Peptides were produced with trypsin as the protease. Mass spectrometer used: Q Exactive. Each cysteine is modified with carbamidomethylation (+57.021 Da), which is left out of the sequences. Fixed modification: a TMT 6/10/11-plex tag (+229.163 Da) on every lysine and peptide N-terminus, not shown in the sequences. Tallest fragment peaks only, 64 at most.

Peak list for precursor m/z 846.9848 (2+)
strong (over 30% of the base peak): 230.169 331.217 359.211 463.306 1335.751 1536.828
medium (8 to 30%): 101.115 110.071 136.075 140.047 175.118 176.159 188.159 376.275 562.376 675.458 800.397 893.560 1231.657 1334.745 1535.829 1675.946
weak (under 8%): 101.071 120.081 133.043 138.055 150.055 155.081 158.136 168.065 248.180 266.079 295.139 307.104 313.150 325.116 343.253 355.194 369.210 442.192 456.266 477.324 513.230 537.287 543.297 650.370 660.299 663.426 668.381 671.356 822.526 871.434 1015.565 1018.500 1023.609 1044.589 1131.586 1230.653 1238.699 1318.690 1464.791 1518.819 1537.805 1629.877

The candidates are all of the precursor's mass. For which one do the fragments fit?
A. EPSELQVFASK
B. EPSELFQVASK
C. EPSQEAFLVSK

Option: C; peptide: EPSQEAFLVSK.

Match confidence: confident, 99%
Identified fragments: imm. Q at 101.071; imm. F at 120.081; intact tag at 230.169; PSQ-H2O internal at 295.139; PSQ internal at 313.150; a1 at 331.217; b1 at 359.211; y1 at 376.275; PSQE internal at 442.192; b2 at 456.266; y2 at 463.306; PSQEA internal at 513.230; b3 at 543.297; y3 at 562.376; PSQEAF internal at 660.299; b4 at 671.356; y4 at 675.458; b5 at 800.397; y5 at 822.526; b6 at 871.434; y6 at 893.560; b7 at 1018.500; b8 at 1131.586; b9 at 1230.653; y10 at 1334.745